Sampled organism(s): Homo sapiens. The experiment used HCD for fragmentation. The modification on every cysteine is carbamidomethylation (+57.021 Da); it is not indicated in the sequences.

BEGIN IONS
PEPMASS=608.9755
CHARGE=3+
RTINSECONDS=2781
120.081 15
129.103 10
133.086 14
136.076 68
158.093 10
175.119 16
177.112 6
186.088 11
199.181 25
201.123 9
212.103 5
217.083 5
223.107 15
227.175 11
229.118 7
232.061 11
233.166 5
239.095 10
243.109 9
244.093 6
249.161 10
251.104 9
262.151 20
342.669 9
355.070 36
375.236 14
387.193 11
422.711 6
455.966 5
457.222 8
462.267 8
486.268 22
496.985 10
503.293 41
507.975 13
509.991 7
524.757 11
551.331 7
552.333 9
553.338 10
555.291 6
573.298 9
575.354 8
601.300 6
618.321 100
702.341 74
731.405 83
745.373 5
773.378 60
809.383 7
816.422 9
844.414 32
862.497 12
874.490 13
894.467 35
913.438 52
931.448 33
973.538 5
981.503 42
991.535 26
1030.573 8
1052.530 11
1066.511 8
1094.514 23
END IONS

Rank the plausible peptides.
#1 RTVESEAASYLDQISR, confident

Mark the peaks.
136.076 Imm-Y, 158.093 y1-NH3, 175.119 y1, 201.123 internal-TV, 217.083 internal-ES, 223.107 internal-SY-CO, 229.118 internal-VE, 244.093 internal-DQ, 251.104 internal-SY, 262.151 y2, 342.669 b6-H2O++, 375.236 y3, 387.193 b7++, 422.711 b8++, 457.222 b9-H2O++, 486.268 b4, 503.293 y4, 555.291 b5-H2O, 573.298 b5, 601.300 y5-NH3, 618.321 y5, 702.341 b6, 731.405 y6, 773.378 b7, 816.422 a8, 844.414 b8, 894.467 y7, 913.438 b9-H2O, 931.448 b9, 981.503 y8, 1052.530 y9, 1066.511 a10, 1094.514 b10

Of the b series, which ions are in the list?
b4, b5, b6, b7, b8, b9 and b10.

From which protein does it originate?
Proteasome activator complex subunit 3 (PSME3, P61289), residues 166 to 181.

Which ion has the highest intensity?
At m/z 618.321 the ion is y5, which denotes the last 5 residues (DQISR), charge 1+.

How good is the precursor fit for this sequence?
The theoretical value, m/z 608.9744, yields a relative error of +1.8 ppm.